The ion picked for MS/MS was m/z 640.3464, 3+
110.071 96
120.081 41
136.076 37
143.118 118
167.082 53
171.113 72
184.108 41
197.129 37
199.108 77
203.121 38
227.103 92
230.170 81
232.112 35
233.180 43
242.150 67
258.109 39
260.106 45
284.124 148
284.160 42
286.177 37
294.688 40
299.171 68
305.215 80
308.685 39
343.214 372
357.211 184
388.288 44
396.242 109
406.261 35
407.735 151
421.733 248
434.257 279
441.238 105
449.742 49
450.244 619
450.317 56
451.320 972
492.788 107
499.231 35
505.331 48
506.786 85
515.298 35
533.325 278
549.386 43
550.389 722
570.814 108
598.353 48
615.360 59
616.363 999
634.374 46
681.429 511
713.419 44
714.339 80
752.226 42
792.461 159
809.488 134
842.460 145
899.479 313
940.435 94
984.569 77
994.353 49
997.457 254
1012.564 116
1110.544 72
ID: [TMTpro]-EVT[Phospho]PEGLQMVK[TMTpro] (confidence 99%)
Mods: a TMTpro tag on the N-terminus, phosphorylation on T3 and a TMTpro tag on K11
Calculated monoisotopic mass: 1918.0132 Da
Error: +2.2 ppm
Bonds covered: 9 of 10
Taxon: Homo sapiens
Fragment annotation: 143.12 internal GL-CO; 171.11 internal GL; 199.11 internal PE-CO; 227.10 internal PE; 232.11 internal QM-CO; 242.15 internal LQ; 260.11 internal QM; 284.12 internal PEG; 299.17 internal GLQ; 305.22 cleaved tag; 406.26 a1; 434.26 b1; 451.32 y1; 505.33 a2; 533.33 b2; 550.39 y2; 616.36 b3-H3PO4; 681.43 y3; 713.42 b4-H3PO4; 714.34 b3; 792.46 y4-NH3; 809.49 y4; 842.46 b5-H3PO4; 899.48 b6-H3PO4; 940.44 b5; 997.46 b6; 1012.56 b7-H3PO4; 1110.54 b7

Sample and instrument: Sample from Homo sapiens. Recorded for this sample: strain: HEC-50B; material: cells; time: 12 days culture; extract: phosphopeptides (Fe-NTA enrichment); mixed conditions: wild type and MAPK14 knockout, 2D monolayer and 3D spheroid; fraction: 3. The proteins were cleaved with trypsin. For these measurements the instrument was Orbitrap Exploris 480 and fragmentation was done by HCD.